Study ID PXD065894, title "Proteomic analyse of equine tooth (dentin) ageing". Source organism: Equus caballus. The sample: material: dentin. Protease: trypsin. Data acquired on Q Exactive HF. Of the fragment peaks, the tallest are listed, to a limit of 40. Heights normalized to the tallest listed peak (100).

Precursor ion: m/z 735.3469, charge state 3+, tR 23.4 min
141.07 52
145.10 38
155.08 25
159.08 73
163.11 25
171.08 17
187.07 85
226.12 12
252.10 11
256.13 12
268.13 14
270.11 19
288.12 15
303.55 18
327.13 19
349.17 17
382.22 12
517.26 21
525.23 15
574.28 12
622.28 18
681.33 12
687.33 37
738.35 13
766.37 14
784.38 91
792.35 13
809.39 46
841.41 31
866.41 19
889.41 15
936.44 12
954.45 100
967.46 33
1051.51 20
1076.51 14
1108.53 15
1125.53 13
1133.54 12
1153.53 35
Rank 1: unassigned
Precursor neutral mass: 2203.019 Da